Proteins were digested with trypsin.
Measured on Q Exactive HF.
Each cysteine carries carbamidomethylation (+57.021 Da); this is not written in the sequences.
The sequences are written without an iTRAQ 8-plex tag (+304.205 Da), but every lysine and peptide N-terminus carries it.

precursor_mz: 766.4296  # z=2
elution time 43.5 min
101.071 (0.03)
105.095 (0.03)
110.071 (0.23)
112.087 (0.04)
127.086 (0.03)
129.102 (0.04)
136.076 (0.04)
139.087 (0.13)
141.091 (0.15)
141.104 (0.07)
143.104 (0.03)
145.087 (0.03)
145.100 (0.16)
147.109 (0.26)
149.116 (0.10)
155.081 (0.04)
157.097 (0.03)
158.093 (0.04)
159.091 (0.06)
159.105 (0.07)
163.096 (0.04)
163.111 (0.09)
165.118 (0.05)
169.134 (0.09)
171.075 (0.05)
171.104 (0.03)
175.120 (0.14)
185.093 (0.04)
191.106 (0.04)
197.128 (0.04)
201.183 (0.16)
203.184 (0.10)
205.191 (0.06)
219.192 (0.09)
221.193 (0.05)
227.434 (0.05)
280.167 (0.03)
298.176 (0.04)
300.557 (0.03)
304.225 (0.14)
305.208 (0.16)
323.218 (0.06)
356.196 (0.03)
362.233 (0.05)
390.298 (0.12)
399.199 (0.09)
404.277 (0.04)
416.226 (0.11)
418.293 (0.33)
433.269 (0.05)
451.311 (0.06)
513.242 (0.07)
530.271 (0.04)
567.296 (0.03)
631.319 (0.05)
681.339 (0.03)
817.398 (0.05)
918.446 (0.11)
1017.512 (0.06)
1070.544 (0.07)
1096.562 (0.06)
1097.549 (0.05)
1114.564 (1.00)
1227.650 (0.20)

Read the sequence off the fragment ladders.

Precursor record: m/z 766.4296 | charge 2+ | neutral mass 1530.845 Da.

The y ions, taken from the C-terminus, build up from water plus a proton (19.018):
y1 175.120: +156.102 = R
y ion 416.226: +241.106 = a stretch that the mass alone does not identify
y ion 530.271: +114.045 = N
y ion 631.319: +101.048 = T
y ion 817.398: +186.079 = W
y ion 918.446: +101.048 = T
y ion 1017.512: +99.066 = V
y ion 1114.564: +97.052 = P
MH+ minus the last y ion: 417.29 = L/I with the terminal +304.21

These singly charged ions give only part of the sequence: LPVTWTN[241.106 Da]R. L = Leu or Ile.

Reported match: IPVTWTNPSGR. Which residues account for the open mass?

241.106 = PSG (calculated 241.106)
Whole peptide: calculated 1530.846 Da, measured 1530.845.

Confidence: firm
Peaks accounted for:
imm(R-NH3) 112.087
int. PS-CO 157.097
y1-NH3 158.093
imm(W) 159.091
int. PV-CO 169.134
y1 175.120
int. PS 185.093
int. PV 197.128
int. PVT-H2O 280.167
int. PVT 298.176
y4-NH3 399.199
y4 416.226
y5-NH3 513.242
y5 530.271
y6 631.319
y7 817.398
y8 918.446
y9 1017.512
y10-H2O 1096.562
y10-NH3 1097.549
y10 1114.564